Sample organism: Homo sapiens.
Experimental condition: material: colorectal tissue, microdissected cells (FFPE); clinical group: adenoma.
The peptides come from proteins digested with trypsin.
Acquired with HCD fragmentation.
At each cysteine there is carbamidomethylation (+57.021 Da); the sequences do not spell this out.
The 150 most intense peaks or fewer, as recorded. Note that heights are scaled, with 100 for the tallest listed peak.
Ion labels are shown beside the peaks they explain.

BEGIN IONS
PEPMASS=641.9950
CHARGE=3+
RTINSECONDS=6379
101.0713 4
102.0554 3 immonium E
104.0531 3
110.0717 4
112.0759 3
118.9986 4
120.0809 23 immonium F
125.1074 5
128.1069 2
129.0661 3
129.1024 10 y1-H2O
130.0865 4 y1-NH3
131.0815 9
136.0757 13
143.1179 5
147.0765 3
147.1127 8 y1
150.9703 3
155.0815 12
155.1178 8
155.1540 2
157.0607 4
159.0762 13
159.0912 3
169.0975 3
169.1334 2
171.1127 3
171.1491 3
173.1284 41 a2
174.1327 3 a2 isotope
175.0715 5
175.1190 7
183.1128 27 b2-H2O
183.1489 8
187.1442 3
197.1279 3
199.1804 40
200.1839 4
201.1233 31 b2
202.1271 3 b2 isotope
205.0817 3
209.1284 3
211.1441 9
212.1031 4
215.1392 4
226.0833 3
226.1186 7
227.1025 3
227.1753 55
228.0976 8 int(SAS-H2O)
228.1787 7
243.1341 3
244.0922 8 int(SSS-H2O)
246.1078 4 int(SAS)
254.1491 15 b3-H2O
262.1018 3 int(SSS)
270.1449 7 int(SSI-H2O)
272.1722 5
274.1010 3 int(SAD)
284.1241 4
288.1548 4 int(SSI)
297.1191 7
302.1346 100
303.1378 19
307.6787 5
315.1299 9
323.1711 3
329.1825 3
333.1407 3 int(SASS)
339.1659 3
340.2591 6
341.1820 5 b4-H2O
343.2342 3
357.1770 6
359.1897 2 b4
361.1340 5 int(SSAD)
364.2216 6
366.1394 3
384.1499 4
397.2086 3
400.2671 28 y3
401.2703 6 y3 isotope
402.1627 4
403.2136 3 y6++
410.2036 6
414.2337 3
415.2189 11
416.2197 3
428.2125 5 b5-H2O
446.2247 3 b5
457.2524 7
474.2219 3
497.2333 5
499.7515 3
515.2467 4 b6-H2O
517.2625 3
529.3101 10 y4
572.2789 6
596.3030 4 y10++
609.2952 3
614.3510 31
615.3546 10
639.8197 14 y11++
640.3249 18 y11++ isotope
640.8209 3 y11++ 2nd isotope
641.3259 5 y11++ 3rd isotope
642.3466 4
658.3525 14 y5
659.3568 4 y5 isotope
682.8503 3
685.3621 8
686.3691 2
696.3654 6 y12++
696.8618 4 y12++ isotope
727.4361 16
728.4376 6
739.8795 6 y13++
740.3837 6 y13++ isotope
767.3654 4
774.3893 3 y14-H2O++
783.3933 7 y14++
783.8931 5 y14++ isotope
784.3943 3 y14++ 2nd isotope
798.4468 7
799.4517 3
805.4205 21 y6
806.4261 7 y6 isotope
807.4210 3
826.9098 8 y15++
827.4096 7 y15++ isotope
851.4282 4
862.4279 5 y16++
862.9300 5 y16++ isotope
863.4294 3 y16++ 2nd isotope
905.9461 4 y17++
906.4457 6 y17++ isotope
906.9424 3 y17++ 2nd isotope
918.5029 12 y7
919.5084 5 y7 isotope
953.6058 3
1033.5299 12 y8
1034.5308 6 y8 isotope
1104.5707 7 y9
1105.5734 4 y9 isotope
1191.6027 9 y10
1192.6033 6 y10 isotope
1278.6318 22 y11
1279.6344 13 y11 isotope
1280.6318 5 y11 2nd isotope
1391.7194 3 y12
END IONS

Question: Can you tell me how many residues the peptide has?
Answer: The peptide has 18 residues.

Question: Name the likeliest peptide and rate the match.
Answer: LSASSSISSADLFEEPRK (0.99)